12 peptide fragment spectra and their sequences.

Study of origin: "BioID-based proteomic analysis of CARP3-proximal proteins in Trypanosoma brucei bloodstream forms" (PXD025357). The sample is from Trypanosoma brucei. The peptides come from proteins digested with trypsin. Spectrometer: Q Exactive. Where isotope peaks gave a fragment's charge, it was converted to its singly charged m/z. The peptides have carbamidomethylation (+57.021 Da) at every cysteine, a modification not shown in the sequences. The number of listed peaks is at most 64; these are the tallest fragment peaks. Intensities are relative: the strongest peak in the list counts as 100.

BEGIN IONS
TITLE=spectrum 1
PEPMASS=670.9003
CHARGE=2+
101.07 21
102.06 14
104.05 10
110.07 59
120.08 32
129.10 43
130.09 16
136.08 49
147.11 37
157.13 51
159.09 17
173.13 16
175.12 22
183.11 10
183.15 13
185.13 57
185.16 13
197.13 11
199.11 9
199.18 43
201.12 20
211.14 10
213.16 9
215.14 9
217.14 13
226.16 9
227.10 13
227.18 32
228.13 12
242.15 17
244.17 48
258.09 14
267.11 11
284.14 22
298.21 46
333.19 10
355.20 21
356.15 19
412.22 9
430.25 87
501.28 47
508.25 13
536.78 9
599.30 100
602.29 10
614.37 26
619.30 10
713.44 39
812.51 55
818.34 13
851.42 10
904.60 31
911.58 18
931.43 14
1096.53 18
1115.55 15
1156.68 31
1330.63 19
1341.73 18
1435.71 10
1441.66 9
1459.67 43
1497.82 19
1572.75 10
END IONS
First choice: LAGSTVVVIAPWK
Match probability: 0.99
Formula: C64H105N15O16 | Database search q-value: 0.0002 | Species: Trypanosoma brucei
Peak labels: 430.25: y(3), 185.13: b(2), 812.51: y(7), 157.13: a(2), 501.28: y(4), 298.21: int(VVV), 129.10: y(1)-18, 713.44: y(6), 147.11: y(1), 1156.68: y(11), 614.37: y(5), 911.58: y(8), 159.09: imm. W, 242.15: b(3), 130.09: y(1)-17, 333.19: y(2), 412.22: b(5)-18

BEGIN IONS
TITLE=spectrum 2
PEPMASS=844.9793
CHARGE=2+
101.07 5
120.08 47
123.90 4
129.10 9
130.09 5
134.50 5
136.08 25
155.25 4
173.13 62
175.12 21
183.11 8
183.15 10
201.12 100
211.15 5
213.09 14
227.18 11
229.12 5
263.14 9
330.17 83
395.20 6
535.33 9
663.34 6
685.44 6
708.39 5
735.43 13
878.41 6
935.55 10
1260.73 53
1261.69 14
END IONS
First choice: TVEVPDLSITVIQFK
Match probability: 0.90
Formula: C78H129N17O24 | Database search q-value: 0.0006 | Species: Trypanosoma brucei
Peak labels: 201.12: b(2), 330.17: b(3), 173.13: a(2), 1260.73: y(11), 120.08: imm. F, 213.09: int(PD), 735.43: y(6), 935.55: y(8), 535.33: y(4), 129.10: y(1)-18, 183.11: b(2)-18, 101.07: imm. Q, 229.12: int(VE), 130.09: y(1)-17

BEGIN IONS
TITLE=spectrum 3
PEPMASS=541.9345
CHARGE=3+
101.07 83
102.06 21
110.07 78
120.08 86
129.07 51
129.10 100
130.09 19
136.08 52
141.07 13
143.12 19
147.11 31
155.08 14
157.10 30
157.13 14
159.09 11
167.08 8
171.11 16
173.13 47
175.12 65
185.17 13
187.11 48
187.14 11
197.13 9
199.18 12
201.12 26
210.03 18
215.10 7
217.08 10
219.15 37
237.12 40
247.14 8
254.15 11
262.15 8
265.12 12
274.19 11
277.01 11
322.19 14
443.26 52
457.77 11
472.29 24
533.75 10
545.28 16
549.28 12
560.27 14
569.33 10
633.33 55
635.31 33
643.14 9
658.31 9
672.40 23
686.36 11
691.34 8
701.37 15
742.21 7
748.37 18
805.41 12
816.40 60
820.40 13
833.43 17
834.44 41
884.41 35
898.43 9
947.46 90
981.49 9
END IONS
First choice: GAGGPSLHPTNPSEFR
Match probability: 0.90
Formula: C70H106N22O23 | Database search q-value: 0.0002 | Species: Trypanosoma brucei
Peak labels: 947.46: y(8), 120.08: imm. F, 101.07: a(2), 110.07: imm. H, 175.12: y(1), 129.07: b(2), 635.31: y(5), 102.06: imm. E, 748.37: y(14)^2+, 322.19: y(2), 533.75: y(9)-18^2+, 691.34: y(12)^2+

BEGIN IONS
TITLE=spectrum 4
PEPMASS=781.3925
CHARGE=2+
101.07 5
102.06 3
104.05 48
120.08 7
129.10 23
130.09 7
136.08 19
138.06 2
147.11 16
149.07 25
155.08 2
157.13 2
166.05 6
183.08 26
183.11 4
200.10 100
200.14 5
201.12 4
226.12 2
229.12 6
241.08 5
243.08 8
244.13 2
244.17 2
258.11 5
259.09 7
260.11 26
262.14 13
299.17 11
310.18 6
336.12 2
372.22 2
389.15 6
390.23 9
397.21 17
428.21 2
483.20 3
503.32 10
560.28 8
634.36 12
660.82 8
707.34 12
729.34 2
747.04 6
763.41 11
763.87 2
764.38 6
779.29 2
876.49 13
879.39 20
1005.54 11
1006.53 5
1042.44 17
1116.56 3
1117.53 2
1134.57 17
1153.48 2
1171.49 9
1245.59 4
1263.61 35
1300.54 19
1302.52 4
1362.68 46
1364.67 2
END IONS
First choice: AQVEEELEMLKDK
Match probability: 0.99
Formula: C66H112N16O25S | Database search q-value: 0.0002
Peak labels: 200.10: b(2), 104.05: imm. M, 1362.68: y(11), 1263.61: y(10), 183.08: b(2)-17, 129.10: y(1)-18, 1042.44: b(9)-17, 1134.57: y(9), 147.11: y(1), 262.14: y(2), 876.49: y(7), 634.36: y(5), 763.41: y(6), 299.17: b(3), 503.32: y(4), 390.23: y(3), 130.09: y(1)-17, 259.09: int(EE), 229.12: int(VE), 101.07: imm. Q, 241.08: int(EE-18), 201.12: int(VE-28), 1245.59: y(10)-18, 102.06: imm. E, 1116.56: y(9)-18, 428.21: b(4), 372.22: y(3)-18, 244.13: y(2)-18

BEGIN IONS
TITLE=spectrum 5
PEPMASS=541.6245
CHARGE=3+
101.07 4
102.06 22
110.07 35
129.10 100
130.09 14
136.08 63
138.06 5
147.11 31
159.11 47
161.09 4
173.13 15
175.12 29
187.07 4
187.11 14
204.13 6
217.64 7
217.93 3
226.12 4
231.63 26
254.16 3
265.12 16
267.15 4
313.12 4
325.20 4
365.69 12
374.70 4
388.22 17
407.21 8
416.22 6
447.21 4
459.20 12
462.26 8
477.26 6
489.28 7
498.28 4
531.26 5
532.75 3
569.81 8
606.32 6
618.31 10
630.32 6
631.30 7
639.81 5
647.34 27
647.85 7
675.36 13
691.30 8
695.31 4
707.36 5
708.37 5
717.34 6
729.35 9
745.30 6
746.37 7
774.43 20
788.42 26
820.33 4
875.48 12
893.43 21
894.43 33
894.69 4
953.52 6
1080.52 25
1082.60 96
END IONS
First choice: RPAHANTTVNSEVVK
Match probability: 0.99
Formula: C68H115N23O23 | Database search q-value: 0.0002 | Species: Trypanosoma brucei
Peak labels: 129.10: y(1)-18, 110.07: imm. H, 147.11: y(1), 647.34: b(6), 231.63: b(4)^2+, 102.06: imm. E, 774.43: y(7), 173.13: y(3)^2+, 130.09: y(1)-17, 675.36: y(6), 875.48: y(8), 365.69: b(7)-18^2+, 462.26: b(4), 631.30: b(12)-17^2+, 630.32: b(6)-17, 416.22: b(8)-18^2+, 639.81: b(12)^2+, 267.15: b(5)^2+, 325.20: b(3), 374.70: b(7)^2+, 254.16: b(2)

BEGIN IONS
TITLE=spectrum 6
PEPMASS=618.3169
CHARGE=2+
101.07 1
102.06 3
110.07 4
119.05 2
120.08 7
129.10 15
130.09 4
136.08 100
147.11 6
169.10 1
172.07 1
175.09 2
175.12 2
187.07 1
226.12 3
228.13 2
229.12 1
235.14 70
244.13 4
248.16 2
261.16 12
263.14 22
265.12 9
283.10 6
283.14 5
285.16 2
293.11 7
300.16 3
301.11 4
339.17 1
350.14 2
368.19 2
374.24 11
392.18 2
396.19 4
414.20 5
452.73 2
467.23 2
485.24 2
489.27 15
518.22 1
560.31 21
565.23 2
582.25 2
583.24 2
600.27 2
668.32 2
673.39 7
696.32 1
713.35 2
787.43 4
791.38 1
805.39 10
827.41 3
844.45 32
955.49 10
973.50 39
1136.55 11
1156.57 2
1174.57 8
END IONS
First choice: VYEGNLADLNK
Match probability: 0.99
Formula: C54H86N14O19 | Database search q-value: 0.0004
Peak labels: 136.08: imm. Y, 235.14: a(2), 973.50: y(9), 844.45: y(8), 263.14: b(2), 560.31: y(5), 129.10: y(1)-18, 489.27: y(4), 261.16: y(2), 374.24: y(3), 1136.55: y(10), 955.49: y(9)-18, 265.12: int(YE-28), 293.11: int(YE), 673.39: y(6), 283.10: int(EGN-18), 147.11: y(1), 414.20: int(EGNL), 130.09: y(1)-17, 787.43: y(7), 301.11: int(EGN), 244.13: y(2)-17, 300.16: int(LAD), 102.06: imm. E, 285.16: int(GNL), 228.13: int(NL), 350.14: int(YEG), 392.18: b(3), 187.07: int(EG), 172.07: int(GN), 229.12: int(DL)

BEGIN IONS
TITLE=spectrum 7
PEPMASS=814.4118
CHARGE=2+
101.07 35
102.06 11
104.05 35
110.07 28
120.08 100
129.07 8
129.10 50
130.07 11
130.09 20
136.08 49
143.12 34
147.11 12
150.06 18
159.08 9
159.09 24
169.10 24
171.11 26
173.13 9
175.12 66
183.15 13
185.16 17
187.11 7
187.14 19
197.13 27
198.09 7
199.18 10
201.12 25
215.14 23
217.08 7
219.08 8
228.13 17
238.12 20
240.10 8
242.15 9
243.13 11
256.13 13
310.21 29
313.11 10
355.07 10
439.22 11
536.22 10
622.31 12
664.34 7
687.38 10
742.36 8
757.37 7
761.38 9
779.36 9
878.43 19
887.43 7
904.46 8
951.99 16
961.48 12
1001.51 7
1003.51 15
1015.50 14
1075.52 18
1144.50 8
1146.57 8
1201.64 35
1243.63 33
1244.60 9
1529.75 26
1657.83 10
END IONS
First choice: GLVDPANYTFDFLR
Match probability: 0.90
Formula: C76H110N18O22 | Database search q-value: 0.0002 | Species: Trypanosoma brucei
Peak labels: 120.08: imm. F, 175.12: y(1), 136.08: imm. Y, 143.12: a(2), 1243.63: y(10), 171.11: b(2), 1075.52: y(8), 961.48: y(7), 622.31: y(10)^2+, 1146.57: y(9)

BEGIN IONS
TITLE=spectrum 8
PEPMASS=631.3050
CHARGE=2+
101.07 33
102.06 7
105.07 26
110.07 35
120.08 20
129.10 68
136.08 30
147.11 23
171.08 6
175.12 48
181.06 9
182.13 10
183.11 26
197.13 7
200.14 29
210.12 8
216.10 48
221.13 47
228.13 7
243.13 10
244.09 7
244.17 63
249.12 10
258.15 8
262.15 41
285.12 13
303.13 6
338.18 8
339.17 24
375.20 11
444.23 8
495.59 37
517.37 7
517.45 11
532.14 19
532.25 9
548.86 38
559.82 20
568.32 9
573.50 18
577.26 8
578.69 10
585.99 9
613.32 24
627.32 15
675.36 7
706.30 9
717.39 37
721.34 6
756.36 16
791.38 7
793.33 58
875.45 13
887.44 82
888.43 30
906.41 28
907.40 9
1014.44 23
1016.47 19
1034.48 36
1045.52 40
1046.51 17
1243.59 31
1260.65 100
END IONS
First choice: QVQLSESDAER
Match probability: 0.99
Formula: C50H84N16O22 | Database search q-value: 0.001 | Species: Trypanosoma brucei
Peak labels: 793.33: y(7), 175.12: y(1), 1034.48: y(9), 101.07: a(1), 200.14: a(2), 906.41: y(8), 339.17: b(3)-17, 1016.47: y(9)-18, 375.20: y(3), 706.30: y(6), 210.12: b(2)-18, 577.26: y(5), 338.18: b(3)-18, 228.13: b(2), 102.06: imm. E

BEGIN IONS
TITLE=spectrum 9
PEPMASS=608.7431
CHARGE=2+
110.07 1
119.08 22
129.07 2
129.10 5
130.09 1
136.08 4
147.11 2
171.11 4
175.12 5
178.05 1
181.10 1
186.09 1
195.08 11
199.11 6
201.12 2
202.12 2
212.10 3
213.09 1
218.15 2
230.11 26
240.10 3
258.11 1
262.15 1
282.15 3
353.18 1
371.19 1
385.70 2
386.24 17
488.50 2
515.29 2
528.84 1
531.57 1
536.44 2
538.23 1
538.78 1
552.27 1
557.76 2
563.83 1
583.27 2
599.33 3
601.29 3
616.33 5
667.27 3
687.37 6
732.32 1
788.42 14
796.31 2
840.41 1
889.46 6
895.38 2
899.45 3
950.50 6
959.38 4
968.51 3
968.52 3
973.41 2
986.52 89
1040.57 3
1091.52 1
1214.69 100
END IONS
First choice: EQYEEM(ox)ESR
Match probability: 0.90
Formula: C48H73N13O22S | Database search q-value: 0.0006
Peak labels: 230.11: a(2), 175.12: y(1), 136.08: imm. Y, 959.38: y(7), 240.10: b(2)-18, 667.27: y(5), 796.31: y(6), 895.38: y(7)-64, 732.32: y(6)-64, 262.15: y(2), 258.11: b(2), 538.23: y(4)

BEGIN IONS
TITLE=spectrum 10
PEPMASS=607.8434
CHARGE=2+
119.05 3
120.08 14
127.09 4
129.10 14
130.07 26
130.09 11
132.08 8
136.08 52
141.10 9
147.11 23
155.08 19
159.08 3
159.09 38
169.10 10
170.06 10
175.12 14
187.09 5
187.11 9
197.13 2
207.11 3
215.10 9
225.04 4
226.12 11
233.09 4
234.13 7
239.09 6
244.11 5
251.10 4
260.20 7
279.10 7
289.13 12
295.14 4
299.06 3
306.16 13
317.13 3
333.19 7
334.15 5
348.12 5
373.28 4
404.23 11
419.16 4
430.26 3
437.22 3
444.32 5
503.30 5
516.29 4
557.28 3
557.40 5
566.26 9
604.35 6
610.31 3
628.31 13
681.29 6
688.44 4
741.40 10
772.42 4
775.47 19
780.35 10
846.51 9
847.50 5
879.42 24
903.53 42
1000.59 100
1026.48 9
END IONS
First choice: VDPGASMLALIK
Match probability: 0.99
Formula: C54H95N13O16S | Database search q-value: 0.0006 | Species: Trypanosoma brucei
Peak labels: 1000.59: y(10), 903.53: y(9), 147.11: y(1), 775.47: y(7), 129.10: y(1)-18, 226.12: int(PGA), 130.09: y(1)-17, 187.11: a(2), 846.51: y(8), 215.10: b(2), 260.20: y(2), 444.32: y(4), 557.40: y(5), 373.28: y(3), 688.44: y(6), 557.28: int(PGASML)

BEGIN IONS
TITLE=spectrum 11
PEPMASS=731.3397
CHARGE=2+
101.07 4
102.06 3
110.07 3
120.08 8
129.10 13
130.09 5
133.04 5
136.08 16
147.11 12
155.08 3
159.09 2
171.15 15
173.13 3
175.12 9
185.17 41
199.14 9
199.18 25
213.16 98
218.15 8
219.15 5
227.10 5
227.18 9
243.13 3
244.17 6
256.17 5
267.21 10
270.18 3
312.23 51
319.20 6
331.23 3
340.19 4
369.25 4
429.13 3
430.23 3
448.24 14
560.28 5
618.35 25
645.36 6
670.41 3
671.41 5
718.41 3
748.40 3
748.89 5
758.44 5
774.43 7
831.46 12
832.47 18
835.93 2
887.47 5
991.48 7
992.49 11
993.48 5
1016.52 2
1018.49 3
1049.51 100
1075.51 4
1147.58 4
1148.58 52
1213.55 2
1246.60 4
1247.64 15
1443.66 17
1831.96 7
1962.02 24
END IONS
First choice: QSDDEEIEEVIR
Match probability: 0.90
Formula: C59H96N16O27 | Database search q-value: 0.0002 | Species: Trypanosoma brucei
Peak labels: 175.12: y(1), 645.36: y(5), 758.44: y(6), 887.47: y(7), 101.07: a(1), 102.06: imm. E, 429.13: b(4)-17, 1016.52: y(8)

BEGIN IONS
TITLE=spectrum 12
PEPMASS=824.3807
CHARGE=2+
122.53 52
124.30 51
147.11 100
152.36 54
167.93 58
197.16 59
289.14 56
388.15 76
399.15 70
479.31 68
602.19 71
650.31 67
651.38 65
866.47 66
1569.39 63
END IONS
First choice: (pyro)-QFECSFNTPFFIK
Match probability: 0.90
Formula: C79H106N16O21S | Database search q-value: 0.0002 | Species: Trypanosoma brucei
Peak labels: 147.11: y(1), 388.15: b(3), 866.47: y(7), 651.38: y(5)